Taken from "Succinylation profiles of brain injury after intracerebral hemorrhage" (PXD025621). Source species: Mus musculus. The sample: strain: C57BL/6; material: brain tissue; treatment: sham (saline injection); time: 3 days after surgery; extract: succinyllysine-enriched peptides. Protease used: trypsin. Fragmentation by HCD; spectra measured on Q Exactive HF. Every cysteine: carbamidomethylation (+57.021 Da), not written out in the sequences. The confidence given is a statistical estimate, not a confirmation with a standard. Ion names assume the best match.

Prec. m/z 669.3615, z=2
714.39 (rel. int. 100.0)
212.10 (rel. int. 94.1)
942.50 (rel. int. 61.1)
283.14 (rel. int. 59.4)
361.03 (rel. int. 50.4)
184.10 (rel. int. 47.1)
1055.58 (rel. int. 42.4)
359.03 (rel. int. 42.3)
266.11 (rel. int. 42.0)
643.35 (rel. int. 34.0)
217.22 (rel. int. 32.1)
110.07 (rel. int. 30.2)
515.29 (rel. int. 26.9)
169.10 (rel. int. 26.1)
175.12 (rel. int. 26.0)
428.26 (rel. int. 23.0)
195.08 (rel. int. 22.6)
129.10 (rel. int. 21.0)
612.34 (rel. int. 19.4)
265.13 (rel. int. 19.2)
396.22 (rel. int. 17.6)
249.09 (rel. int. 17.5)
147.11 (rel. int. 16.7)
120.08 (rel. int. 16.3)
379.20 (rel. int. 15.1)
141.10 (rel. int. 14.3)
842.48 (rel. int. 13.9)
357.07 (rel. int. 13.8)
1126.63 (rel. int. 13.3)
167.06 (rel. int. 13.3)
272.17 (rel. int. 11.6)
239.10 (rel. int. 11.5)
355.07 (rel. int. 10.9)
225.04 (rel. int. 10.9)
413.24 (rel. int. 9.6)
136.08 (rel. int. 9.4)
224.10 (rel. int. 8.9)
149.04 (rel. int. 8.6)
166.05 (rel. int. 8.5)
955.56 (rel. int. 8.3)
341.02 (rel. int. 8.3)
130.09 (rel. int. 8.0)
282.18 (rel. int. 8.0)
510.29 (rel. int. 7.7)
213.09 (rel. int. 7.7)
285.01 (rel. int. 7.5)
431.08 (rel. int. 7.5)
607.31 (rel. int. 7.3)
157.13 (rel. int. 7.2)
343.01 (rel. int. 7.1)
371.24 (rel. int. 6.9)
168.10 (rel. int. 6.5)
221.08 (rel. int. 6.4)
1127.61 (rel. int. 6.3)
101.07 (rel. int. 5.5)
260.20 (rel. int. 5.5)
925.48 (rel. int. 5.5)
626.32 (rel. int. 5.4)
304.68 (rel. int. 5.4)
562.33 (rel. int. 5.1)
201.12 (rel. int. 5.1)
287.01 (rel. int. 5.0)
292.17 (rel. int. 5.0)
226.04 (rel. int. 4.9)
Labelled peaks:
y1 +R 175.12
y3 +PV 371.24
y4 +G 428.26
y5 +S 515.29
y6 +Q 643.35
y7 +A 714.39
y8 +K[+100.0160] 942.50
y9 +L 1055.58
y10 +A 1126.63
y11++ +P 612.34
b2 +NP 212.10
b3 +A 283.14
b4 +L 396.22
y6-NH3 626.32
y8-NH3 925.48
b2-NH3 195.08
b3-H2O 265.13
b3-NH3 266.11
b4-NH3 379.20
b5-NH3 607.31
int(PA-CO) 141.10
int(PA) 169.10
int(PAL) 282.18
int(ALK[+100.0160]) 413.24
int(PALK[+100.0160]) 510.29
imm Q 101.07
Proposed peptide: NPALK[+100.0160]AQSGPVR - secure
Calculated monoisotopic mass: 1336.7099 Da
Error: -1.1 ppm
Protein match: Adenylyl cyclase-associated protein 1 (Cap1, P40124)
Residues the ladder does not order: P10-V11